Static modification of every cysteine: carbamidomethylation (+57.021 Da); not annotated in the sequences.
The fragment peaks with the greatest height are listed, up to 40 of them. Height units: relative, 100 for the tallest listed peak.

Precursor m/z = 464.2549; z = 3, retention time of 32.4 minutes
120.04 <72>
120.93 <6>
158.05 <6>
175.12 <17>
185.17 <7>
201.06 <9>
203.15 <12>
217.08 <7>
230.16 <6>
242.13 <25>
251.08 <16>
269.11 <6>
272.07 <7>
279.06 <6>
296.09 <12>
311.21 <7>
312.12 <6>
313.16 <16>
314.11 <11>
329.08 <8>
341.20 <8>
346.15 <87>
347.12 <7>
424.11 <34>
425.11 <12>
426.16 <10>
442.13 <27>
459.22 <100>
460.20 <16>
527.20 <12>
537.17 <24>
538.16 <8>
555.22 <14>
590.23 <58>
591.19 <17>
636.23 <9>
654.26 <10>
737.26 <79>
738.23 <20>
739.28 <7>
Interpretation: EALQLVFMLGNR
Reliability: firm
Mods: none
Molecular formula: C62H103N17O17S
Calculated monoisotopic mass: 1389.7439 Da
Share of listed intensity explained: 77%
Species: Drosophila melanogaster
Precursor neutral mass: 1389.743 Da
Order not fixed by the main ion series: E1-A2, L3-Q4, G10-N11
Peak annotations:
120.04	Imm-F
158.05	y1-NH3
175.12	y1
201.06	b2
230.16	y4^2
272.07	y2-NH3
296.09	b3-H2O
329.08	y3-NH3
346.15	y3
424.11	b4-H2O
442.13	b4
459.22	y4
460.20	y4 13C
537.17	b5-H2O
538.16	b5-H2O 13C
555.22	b5
590.23	y5
591.19	y5 13C
654.26	b6
737.26	y6
738.23	y6 13C

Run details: Organisms in this study: Drosophila melanogaster and Homo sapiens. Conditions of this sample: strain: S2. The enzyme used for digestion was trypsin. The measurements were made on Orbitrap Fusion. MS2 resolution: low (0.5 m/z tolerance).